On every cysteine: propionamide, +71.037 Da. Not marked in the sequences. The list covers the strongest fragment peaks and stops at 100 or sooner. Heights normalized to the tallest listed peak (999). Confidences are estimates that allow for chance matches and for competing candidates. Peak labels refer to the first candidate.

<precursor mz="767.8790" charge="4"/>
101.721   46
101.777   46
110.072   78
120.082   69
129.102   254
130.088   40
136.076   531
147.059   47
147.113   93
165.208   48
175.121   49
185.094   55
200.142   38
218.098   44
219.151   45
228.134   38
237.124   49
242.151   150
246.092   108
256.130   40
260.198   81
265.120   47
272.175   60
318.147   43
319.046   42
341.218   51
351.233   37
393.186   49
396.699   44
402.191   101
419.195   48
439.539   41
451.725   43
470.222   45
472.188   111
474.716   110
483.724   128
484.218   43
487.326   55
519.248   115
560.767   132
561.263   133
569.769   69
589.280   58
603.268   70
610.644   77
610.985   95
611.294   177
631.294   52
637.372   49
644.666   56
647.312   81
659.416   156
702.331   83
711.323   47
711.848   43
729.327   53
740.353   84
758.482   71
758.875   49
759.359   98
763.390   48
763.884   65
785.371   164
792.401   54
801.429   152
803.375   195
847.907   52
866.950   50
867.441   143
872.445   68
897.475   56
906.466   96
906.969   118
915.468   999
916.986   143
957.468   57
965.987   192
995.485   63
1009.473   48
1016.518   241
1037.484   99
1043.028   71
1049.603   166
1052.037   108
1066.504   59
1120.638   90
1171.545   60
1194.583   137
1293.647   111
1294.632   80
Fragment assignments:
ion	m/z
y1	147.113
y2	260.198
y4	487.326
y6	659.416
y7	758.482
y10	1049.603
y11	1120.638
y16^2	801.429
y17^2	866.950
y18^2	915.468
y18^3	610.644
y19^2	965.987
y20^2	1016.518
y21^2	1052.037
b2	246.092
b6	603.268
b7	702.331
b8	803.375
b8^2	402.191
b9^2	483.724
b10	1037.484
b10^2	519.248
b11^2	569.769
y1-18	129.102
y1-17	130.088
y18-18^2	906.466
y18-17^2	906.969
y19-17^2	957.468
y21-18^2	1043.028
b8-18	785.371
b8-18^2	393.186
b9-18^2	474.716
b11-18^2	560.767
b12-18^2	611.294
a2	218.098
int. NI-28	200.142
int. NI	228.134
int. TY-28	237.124
int. TY	265.120
int. NIL	341.218
int. PMGAD	472.188
immonium H	110.072
immonium Y	136.076
Ranked matches:
1) ACKGN[Deamidated]GVTYATTPMGADHTAGYAVTANILK [95%]
PTMs: deamidation on N5; Error: +4.1 ppm; Cleavages seen: 17 of 29; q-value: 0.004; Neutral mass: 3067.487 Da

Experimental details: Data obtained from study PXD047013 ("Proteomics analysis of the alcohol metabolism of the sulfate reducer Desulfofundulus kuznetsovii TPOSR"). Sample origin: Desulfofundulus sp. TPOSR. Sample conditions: strain: TPOSR (DSM 110707); genome: GCF_011393055.1; material: cells; treatment: lactate (20 mM) as electron donor; time: mid-exponential phase. Protease: trypsin. Precursors were fragmented using HCD; instrument: Orbitrap Exploris 480.